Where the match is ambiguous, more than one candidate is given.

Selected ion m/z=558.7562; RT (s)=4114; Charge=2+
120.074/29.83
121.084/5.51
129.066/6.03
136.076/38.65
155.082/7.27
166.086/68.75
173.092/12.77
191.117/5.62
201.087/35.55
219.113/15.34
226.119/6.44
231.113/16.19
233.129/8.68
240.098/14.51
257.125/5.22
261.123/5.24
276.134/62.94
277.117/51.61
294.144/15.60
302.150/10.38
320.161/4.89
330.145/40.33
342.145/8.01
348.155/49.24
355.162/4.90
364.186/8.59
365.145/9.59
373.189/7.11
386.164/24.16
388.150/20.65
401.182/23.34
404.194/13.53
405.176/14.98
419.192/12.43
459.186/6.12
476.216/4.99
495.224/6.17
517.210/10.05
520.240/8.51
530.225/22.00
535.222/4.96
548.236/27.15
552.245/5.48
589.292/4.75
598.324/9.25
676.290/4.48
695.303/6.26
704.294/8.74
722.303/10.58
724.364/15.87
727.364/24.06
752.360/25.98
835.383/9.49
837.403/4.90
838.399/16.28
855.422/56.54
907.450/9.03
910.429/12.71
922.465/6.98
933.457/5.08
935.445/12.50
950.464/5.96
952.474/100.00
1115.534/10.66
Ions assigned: y1 +F (166.086) | y2 +Q (294.144) | b2 +EA (201.087) | b3 +F (348.155) | b4 +A (419.192) | b5 +E (548.236) | b6 +F (695.303) | y2-H2O (276.134) | y2-NH3 (277.117) | y3-H2O (404.194) | y3-NH3 (405.176) | y4-NH3 (552.245) | b3-H2O (330.145) | b4-H2O (401.182) | b5-H2O (530.225) | a2 (173.092) | a3 (320.161) | a5 (520.240) | int(AEFQ) (476.216) | int(FAEF) (495.224)
Ranked matches:
1) EAFAEFQQF	99%
Chemical formula: C53H69N11O16; Precursor mass error: +4.9 ppm; Share of listed intensity explained: 43%; Backbone bonds with an ion: 7 of 8; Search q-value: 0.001; Source protein: Myomesin-2 (MYOM2, P54296); Location: 1325-1333; Neutral mass: 1115.498 Da

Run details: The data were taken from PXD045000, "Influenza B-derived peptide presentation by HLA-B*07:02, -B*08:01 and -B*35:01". The biological material was derived from Homo sapiens. Sample details: strain: C1R.B*35:01; material: B-lymphoblastoid cells; genotype: transfected with HLA-B*35:01; treatment: uninfected; extract: HLA class I peptides immunopurified with W6/32 antibody; fraction: pool 6. These are peptides measured without any protease digest. The spectra were recorded on Q Exactive.